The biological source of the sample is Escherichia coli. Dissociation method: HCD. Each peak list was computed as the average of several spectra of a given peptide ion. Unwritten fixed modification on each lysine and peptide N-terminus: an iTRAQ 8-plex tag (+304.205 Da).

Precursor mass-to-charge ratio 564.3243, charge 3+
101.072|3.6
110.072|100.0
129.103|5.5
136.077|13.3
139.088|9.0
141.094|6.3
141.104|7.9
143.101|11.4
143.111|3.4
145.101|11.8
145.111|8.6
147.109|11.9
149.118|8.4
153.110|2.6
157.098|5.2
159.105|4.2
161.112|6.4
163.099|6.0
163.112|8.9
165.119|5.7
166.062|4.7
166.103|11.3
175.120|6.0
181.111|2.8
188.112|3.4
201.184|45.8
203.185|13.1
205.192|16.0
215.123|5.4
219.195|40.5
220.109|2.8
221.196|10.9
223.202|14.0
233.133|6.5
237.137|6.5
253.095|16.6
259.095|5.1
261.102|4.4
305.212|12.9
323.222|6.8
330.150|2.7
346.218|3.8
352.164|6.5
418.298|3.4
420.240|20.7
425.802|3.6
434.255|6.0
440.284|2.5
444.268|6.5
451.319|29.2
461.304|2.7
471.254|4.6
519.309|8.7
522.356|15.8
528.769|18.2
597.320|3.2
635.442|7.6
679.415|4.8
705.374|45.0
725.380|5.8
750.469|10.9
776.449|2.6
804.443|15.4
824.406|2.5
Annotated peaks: 110.072: imm(H), 305.212: whole tag, 352.164: int(DVH), 420.240: b1, 444.268: y5^2, 451.319: y1, 471.254: b6^2, 519.309: b2, 522.356: y2, 528.769: b7^2, 635.442: y3, 705.374: b4, 750.469: y4, 776.449: a5, 804.443: b5
Assignment: DVADVHDIAK
Reliability: secure
Backbone bonds with an ion: 8 of 9 | Protein match: Flavodoxin 1 (fldA, P61949) | Position in protein: 29-38 | Taxon: Escherichia coli